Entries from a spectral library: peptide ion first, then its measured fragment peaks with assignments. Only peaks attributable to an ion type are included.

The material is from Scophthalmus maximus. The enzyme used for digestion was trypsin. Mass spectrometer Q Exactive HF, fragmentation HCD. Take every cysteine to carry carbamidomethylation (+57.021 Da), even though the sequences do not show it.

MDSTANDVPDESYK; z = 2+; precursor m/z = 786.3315
738.330|100 (y(6));
837.398|27 (y(7));
1066.470|23 (y(9));
247.075|21 (b(2));
952.425|19 (y(8));
1137.506|18 (y(10));
417.143|12 (b(4)-H2O);
526.251|10 (y(4));
334.107|9 (b(3));
397.207|8 (y(3));
219.080|8 (a(2));
316.097|7 (b(3)-H2O);
1325.584|6 (y(12));
310.176|5 (y(2));
1238.553|5 (y(11));
147.113|5 (y(1));
171.076|5 (int. ST-H2O);
375.150|5 (int. DSTA);
720.325|5 (y(6)-H2O);
1049.445|5 (y(9)-NH3);
129.102|4 (y(1)-H2O);
488.178|4 (b(5)-H2O);
718.236|4 (b(7)-NH3);
735.260|4 (b(7));
506.189|4 (b(5));
189.087|4 (int. ST)
Confidence in the match: 99%